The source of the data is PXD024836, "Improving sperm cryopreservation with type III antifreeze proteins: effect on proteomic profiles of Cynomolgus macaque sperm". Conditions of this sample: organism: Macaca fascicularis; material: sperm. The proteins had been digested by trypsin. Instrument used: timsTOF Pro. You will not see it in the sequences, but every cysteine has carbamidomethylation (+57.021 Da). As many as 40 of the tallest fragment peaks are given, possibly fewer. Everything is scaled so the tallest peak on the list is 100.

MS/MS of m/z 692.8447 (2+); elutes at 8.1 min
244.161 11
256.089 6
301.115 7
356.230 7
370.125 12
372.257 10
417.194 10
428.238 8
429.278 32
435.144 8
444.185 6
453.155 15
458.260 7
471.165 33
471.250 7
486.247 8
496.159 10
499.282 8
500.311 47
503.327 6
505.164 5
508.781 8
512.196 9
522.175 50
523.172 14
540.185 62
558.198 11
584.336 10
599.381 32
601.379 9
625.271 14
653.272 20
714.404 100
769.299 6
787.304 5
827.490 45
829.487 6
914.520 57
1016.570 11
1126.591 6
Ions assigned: {"y_2 +PK": 244.161, "y_3 +K": 372.257, "y_4 +G": 429.278, "y_5 +A": 500.311, "y_6 +V": 599.381, "y_7 +D": 714.404, "y_8 +I": 827.490, "y_9 +S": 914.520, "b_3 +(-18.01)-EEE": 370.125, "b_4 +T": 471.165, "b_5 +S": 558.198, "y_10-H2O++": 499.282, "y_11-H2O": 1126.591, "b_4-H2O": 453.155, "b_5-H2O": 540.185, "b_6-H2O": 653.272, "internal TSID": 417.194}
Ranking:
* (-18.01)-EEETSIDVAGKPK [0.60]